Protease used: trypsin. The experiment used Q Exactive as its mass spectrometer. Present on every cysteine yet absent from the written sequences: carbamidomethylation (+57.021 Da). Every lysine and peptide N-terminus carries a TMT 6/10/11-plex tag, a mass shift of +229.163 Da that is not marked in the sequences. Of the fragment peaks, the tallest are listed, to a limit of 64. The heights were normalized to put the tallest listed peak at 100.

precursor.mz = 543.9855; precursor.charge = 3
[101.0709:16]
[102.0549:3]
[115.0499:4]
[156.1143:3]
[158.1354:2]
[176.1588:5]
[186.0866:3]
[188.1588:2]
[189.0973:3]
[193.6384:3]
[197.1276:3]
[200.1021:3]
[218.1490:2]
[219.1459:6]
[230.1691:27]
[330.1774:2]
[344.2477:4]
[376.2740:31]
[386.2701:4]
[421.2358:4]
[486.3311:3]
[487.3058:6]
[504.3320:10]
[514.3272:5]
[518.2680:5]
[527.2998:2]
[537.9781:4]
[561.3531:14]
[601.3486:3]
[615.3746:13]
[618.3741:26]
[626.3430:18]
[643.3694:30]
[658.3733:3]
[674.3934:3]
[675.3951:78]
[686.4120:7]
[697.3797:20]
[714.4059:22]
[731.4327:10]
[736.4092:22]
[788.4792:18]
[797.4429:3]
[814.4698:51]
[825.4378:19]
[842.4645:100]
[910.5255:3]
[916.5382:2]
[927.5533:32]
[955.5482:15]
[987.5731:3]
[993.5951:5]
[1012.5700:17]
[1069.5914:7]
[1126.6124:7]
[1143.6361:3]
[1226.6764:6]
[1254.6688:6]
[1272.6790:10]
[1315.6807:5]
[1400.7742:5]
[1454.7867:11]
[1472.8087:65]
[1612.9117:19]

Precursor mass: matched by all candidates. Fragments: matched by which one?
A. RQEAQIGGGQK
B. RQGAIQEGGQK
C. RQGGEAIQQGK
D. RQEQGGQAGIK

Choose A, RQEAQIGGGQK.

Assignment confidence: confident
Identified fragments: immonium Q = 101.0709 | immonium E = 102.0549 | internal GG = 115.0499 | internal GQ = 186.0866 | b1++ = 193.6384 | internal AQ = 200.1021 | whole tag = 230.1691 | y1+ = 376.2740 | b1+ = 386.2701 | a2+ = 486.3311 | y2-NH3+ = 487.3058 | y2+ = 504.3320 | b2+ = 514.3272 | prec-H2O+++ = 537.9781 | y3+ = 561.3531 | y4-NH3+ = 601.3486 | a3+ = 615.3746 | y4+ = 618.3741 | b3-NH3+ = 626.3430 | b3+ = 643.3694 | y5-NH3+ = 658.3733 | y5+ = 675.3951 | a4+ = 686.4120 | b4-NH3+ = 697.3797 | b4+ = 714.4059 | y6+ = 788.4792 | a5+ = 814.4698 | b5-NH3+ = 825.4378 | b5+ = 842.4645 | y7+ = 916.5382 | a6+ = 927.5533 | b6+ = 955.5482 | y8+ = 987.5731 | b7+ = 1012.5700 | b8+ = 1069.5914 | b9+ = 1126.6124 | a10+ = 1226.6764 | b10+ = 1254.6688